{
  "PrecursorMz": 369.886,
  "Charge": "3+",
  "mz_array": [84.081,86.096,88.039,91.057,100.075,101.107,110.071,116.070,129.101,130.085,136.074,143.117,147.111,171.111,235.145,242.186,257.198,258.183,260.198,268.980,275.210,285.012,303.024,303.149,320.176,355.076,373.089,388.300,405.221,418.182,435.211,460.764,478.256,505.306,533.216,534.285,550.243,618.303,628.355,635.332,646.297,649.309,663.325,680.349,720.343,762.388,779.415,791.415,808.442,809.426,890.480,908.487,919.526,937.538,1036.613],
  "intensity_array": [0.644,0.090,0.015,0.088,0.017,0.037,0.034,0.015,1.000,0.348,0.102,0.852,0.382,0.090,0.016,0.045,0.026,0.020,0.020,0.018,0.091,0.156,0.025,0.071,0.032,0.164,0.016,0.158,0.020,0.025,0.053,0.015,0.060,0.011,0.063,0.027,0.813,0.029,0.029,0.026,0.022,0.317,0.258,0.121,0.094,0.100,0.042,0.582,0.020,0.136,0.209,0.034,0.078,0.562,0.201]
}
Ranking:
  AVYRDDLKK - very strong
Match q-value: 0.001
Source protein: Protein S100-A8 (S100A8, P05109)
Residues: 28-36
Species: Homo sapiens
Explained peaks: 147.111 -> y1+ | 275.210 -> y2+ | 388.300 -> y3+ | 937.538 -> y7+ | 1036.613 -> y8+ | 171.111 -> b2+ | 303.149 -> b5++ | 720.343 -> b6+ | 129.101 -> y1-H2O+ | 130.085 -> y1-NH3+ | 257.198 -> y2-H2O+ | 258.183 -> y2-NH3+ | 919.526 -> y7-H2O+ | 460.764 -> y7-NH3++ | 143.117 -> a2+ | 435.211 -> int YRD | 84.081 -> immonium K-NH3 | 86.096 -> immonium L/I | 88.039 -> immonium D | 101.107 -> immonium K | 136.074 -> immonium Y

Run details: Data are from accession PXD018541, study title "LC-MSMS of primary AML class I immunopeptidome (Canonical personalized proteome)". Organism: Homo sapiens. Recorded for this sample: material: leukemic blasts; clinical group: acute myeloid leukemia; extract: MHC class I peptides. A protease was not used on the sample before the peptides were measured. Instrument for these spectra: Q Exactive HF.